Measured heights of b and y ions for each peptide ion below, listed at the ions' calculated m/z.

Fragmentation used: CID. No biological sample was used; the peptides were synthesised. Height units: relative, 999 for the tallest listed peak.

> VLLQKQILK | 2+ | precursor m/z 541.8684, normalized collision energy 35
213.160|240(b2) 260.197|80(y2) 291.702|10(b5++)
326.244|80(b3) 355.732|10(b6++) 373.281|70(y3)
379.250|30(y6++) 412.274|30(b7++) 435.792|999(y7++)
454.302|70(b4) 468.816|30(b8++) 492.334|519(y8++)
501.340|190(y4) 582.397|50(b5) 629.434|310(y5)
710.456|70(b6) 757.493|340(y6) 823.540|120(b7)
870.577|509(y7) 936.624|270(b8) 983.661|10(y8)

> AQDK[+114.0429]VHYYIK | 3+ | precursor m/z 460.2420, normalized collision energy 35
147.113|10(y1) 200.103|60(b2) 315.130|20(b3)
362.195|30(y5++) 397.201|20(b6++) 411.729|30(y6++)
532.798|130(y7++) 560.265|20(b8++) 586.324|40(y4)
590.311|999(y8++) 616.807|30(b9++) 654.341|20(y9++)
723.382|20(y5) 822.451|10(y6)

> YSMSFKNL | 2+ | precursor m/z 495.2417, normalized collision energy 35
246.145|255(y2) 251.103|11(b2) 261.158|11(y4++)
370.194|21(y6++) 372.673|53(b6++) 374.240|298(y3)
382.143|393(b3) 413.710|11(y7++) 429.694|468(b7++)
469.175|181(b4) 521.308|234(y4) 608.340|999(y5)
616.244|351(b5) 739.381|21(y6) 744.339|340(b6)
826.413|32(y7) 858.381|691(b7)

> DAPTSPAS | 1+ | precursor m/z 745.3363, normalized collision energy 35
274.140|160(y3) 361.172|60(y4) 472.204|250(b5)
559.272|999(y6) 569.257|20(b6) 630.309|20(y7)
640.294|180(b7)

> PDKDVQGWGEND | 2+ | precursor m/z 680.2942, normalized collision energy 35
213.087|30(b2) 248.088|160(y2) 341.182|100(b3)
342.172|40(b6++) 377.130|20(y3) 434.152|250(y4)
456.209|110(b4) 492.233|20(b9++) 555.277|310(b5)
556.754|140(b10++) 574.254|10(y10++) 613.775|470(b11++)
620.231|160(y5) 631.768|30(y11++) 683.336|20(b6)
740.357|130(b7) 805.311|270(y7) 904.380|90(y8)
926.437|999(b8) 983.458|80(b9) 1019.406|40(y9)
1112.501|210(b10) 1147.501|70(y10) 1262.528|20(y11)

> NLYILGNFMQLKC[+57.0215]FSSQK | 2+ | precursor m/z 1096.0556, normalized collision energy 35
391.198|176(b3) 449.235|59(y4) 504.282|118(b4)
596.304|59(y5) 674.387|59(b6) 756.334|294(y6)
759.366|59(y12++) 788.430|118(b7) 798.407|59(b13++)
844.418|235(y14++) 871.941|59(b14++) 884.429|705(y7)
900.960|176(y15++) 915.458|118(b15++) 935.499|176(b8)
982.492|470(y16++) 997.514|294(y8) 1023.003|118(b17++)
1039.034|176(y17++) 1066.539|411(b9) 1125.572|118(y9)
1194.598|118(b10) 1256.613|999(y10) 1307.682|118(b11)
1403.681|118(y11) 1435.777|59(b12) 1517.724|118(y12)
1574.745|470(y13) 1595.807|59(b13) 1687.829|176(y14)
1800.914|59(y15)

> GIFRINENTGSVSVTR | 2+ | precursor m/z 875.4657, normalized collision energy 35
276.167|50(y2) 318.181|20(b3) 375.235|60(y3)
462.267|190(y4) 474.282|230(b4) 523.275|20(b9++)
525.265|30(y10++) 551.786|20(b10++) 561.336|110(y5)
587.366|90(b5) 595.302|30(b11++) 638.828|50(y12++)
644.836|20(b12++) 648.367|130(y6) 688.352|70(b13++)
701.409|180(b6) 705.389|320(y7) 716.879|110(y13++)
788.410|100(b15++) 790.413|130(y14++) 806.437|270(y8)
830.452|739(b7) 846.955|100(y15++) 920.480|999(y9)
944.495|170(b8) 1045.542|160(b9) 1049.522|300(y10)
1102.564|140(b10) 1163.565|939(y11) 1189.596|190(b11)
1276.649|729(y12) 1288.664|330(b12) 1375.696|170(b13)
1474.765|220(b14) 1575.812|250(b15)